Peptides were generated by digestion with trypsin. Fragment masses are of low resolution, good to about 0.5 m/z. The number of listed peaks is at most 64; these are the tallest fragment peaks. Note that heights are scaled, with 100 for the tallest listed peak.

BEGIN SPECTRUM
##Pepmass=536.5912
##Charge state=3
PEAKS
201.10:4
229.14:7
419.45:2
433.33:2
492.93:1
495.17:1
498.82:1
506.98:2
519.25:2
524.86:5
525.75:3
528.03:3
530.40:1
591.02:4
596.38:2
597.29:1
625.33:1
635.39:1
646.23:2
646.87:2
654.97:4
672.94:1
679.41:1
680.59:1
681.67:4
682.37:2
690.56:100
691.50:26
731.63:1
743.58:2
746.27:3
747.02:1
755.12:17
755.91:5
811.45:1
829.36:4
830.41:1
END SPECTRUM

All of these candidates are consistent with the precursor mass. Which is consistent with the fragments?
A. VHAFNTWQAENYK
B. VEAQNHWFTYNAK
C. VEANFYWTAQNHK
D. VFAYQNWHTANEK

Option: B; peptide: VEAQNHWFTYNAK. The counts of b and y ions that match are 4 for A, 12 for B, 6 for C and 4 for D.

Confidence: 99%
Fragment assignments: 229.14: b2; 524.86: y8-H2O++; 591.02: y9++; 654.97: y10++; 690.56: y11++; 743.58: y6; 755.12: y12++